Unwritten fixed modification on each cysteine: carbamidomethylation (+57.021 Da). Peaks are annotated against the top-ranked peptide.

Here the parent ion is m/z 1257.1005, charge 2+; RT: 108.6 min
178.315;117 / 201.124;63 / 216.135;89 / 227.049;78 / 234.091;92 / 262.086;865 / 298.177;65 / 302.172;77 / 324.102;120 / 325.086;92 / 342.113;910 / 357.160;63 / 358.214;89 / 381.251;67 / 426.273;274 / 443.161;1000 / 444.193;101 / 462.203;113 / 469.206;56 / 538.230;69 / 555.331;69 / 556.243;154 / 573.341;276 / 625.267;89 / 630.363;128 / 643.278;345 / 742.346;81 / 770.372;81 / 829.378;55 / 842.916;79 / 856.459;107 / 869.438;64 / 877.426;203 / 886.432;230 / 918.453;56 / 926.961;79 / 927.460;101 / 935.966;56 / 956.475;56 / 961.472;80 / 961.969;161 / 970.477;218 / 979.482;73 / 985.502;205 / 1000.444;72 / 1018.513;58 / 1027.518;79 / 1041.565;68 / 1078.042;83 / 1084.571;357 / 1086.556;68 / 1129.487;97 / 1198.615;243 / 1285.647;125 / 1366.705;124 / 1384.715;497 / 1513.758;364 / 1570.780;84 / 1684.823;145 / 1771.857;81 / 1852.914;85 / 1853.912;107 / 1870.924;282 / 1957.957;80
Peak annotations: y2 +CY at 342.113, y3 +T at 443.161, y4 +I at 556.243, y5 +S at 643.278, y6 +V at 742.346, y7 +S at 829.378, y9 +GN at 1000.444, y10 +E at 1129.487, b2 +KS at 216.135, b4 +PI at 426.273, b5 +F at 573.341, b6 +G at 630.363, b8 +PE at 856.459, b9 +E at 985.502, b10 +V at 1084.571, b11 +N at 1198.615, b12 +S at 1285.647, b13 +V at 1384.715, b14 +E at 1513.758, b15 +G at 1570.780, b16 +N at 1684.823, b16++ at 842.916, b17 +S at 1771.857, b17++ at 886.432, b18 +V at 1870.924, b18++ at 935.966, b19 +S at 1957.957, b19++ at 979.482, b21++ +IT at 1086.556, y2-H2O at 324.102, y4-H2O at 538.230, y5-H2O at 625.267, b5-H2O at 555.331, b13-H2O at 1366.705, b17-H2O++ at 877.426, b18-H2O at 1852.914, b18-NH3 at 1853.912, b18-H2O++ at 926.961, b18-NH3++ at 927.460, b19-H2O++ at 970.477, b20-NH3++ at 1027.518, b21-NH3++ at 1078.042, internal SI at 201.124, internal TC-CO at 234.091, internal TC at 262.086, internal SPI at 298.177, internal SIT at 302.172, internal PIF at 358.214, internal SITC at 462.203
Candidate: KSPIFGPEEVNSVEGNSVSITCY
Match probability: 99%
PTMs: only the fixed ones; Elemental formula: C109H169N27O39S; Error: +2.9 ppm; Explained intensity: 89%; Backbone bonds with an ion: 18 of 22; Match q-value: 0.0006; From protein: Polymeric immunoglobulin receptor (PIGR, P01833); Peptide ends: one end was not made by the enzyme; Order not fixed by the main ion series: K1-S2, P3-I4, P7-E8, C22-Y23

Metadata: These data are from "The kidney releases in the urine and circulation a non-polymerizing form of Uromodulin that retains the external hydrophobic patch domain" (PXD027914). Sample: Homo sapiens. Conditions of this sample: method: Orbitrap Fusion Lumos, chymotrypsin digest, EThcD. The proteins had been digested by chymotrypsin. The method of fragmentation was HCD.